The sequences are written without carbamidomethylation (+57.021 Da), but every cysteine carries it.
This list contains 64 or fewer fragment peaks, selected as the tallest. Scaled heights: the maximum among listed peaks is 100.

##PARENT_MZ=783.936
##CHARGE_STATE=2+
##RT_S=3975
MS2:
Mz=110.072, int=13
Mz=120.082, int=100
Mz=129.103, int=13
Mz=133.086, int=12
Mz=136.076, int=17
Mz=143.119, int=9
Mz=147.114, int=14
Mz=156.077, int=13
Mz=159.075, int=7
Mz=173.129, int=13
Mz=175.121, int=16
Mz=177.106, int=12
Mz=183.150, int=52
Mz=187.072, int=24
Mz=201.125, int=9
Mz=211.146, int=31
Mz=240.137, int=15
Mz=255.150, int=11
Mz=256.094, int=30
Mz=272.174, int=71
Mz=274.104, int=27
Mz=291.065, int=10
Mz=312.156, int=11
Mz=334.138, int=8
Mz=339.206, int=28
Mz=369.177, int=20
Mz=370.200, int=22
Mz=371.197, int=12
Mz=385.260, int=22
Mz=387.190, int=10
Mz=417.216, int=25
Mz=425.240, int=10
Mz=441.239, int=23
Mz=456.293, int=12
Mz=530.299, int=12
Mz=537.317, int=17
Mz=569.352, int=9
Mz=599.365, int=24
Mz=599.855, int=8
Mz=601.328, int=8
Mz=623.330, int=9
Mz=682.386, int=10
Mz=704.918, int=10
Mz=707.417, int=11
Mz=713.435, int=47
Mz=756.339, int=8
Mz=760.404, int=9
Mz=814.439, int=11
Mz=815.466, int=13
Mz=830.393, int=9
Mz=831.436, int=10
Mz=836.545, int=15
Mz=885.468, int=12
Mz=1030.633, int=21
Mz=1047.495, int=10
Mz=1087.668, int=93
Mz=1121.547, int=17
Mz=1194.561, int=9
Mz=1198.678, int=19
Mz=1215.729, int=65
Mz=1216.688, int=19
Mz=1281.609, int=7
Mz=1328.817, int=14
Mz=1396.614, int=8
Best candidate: [Formyl]-LLDAQLATGGIVDPR
Est. probability: 0.40
Measured neutral mass: 1565.857 Da
Assignments: 272.174 y2, 599.365 y5, 441.239 b4, 370.200 b3, 175.121 y1, 255.150 y2-NH3, 814.439 y8, 682.386 b6

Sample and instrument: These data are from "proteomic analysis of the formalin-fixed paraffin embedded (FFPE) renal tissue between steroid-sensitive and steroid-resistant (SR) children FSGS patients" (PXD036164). The material is from Homo sapiens. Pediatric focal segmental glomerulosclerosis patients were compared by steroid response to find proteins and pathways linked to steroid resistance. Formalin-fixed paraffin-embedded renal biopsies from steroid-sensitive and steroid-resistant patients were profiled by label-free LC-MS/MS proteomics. Sample details: material: kidney biopsy, formalin-fixed paraffin-embedded; clinical group: focal segmental glomerulosclerosis (children). Digest: trypsin. Fragmentation: HCD; instrument: Q Exactive HF.